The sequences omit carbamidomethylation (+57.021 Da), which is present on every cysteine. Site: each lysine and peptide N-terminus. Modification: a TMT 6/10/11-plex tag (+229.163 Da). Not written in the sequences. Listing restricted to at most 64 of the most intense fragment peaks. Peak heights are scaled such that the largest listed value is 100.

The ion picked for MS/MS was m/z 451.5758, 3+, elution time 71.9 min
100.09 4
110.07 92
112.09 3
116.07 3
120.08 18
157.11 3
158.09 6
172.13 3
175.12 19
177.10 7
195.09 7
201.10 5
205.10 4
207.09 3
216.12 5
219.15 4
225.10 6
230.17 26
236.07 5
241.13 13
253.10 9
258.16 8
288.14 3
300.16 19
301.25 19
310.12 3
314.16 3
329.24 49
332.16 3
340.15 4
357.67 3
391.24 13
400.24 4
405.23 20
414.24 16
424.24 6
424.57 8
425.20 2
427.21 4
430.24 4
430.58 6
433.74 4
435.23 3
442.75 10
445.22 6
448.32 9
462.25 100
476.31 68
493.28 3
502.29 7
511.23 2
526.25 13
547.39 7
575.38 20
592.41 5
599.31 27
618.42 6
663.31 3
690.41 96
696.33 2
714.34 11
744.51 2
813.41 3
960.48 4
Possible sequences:
1. VFVDHGFM[+15.9949]R (confident)
Error: +10.8 ppm | Share of listed intensity explained: 84% | Bonds covered: 7 of 8 | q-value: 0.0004 | Species: Desulfitobacterium hafniense | Observed mass: 1351.706 Da | Termini: one end was not made by the enzyme
Peak assignments: {"imm H": 110.07, "imm R-NH3": 112.09, "imm F": 120.08, "y1-H2O": 157.11, "y1-NH3": 158.09, "y1": 175.12, "int. GF-CO": 177.10, "int. HG": 195.09, "int. GF": 205.10, "int. DH-CO": 225.10, "cleaved tag": 230.17, "int. DH": 253.10, "y2-CH4SO": 258.16, "y5-CH4SO++": 300.16, "a1": 301.25, "int. DHG": 310.12, "b1": 329.24, "y5++": 332.16, "b5-H2O++": 405.23, "b5++": 414.24, "precursor-CH4SO+++": 430.24, "precursor-CH4SO+++ iso1": 430.58, "b6-H2O++": 433.74, "b6++": 442.75, "a2": 448.32, "y4-CH4SO": 462.25, "b2": 476.31, "y4": 526.25, "a3": 547.39, "b3": 575.38, "y5-CH4SO": 599.31, "y5": 663.31, "b4": 690.41, "y6-CH4SO": 714.34, "y7-CH4SO": 813.41, "y8-CH4SO": 960.48}

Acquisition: The sample analysed here came from Desulfitobacterium hafniense DCB-2. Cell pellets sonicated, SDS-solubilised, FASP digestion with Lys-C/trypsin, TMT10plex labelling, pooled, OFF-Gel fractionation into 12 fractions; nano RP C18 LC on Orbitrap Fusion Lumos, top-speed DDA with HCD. The digestion used trypsin. Fragmentation by HCD; spectra measured on Orbitrap Fusion Lumos.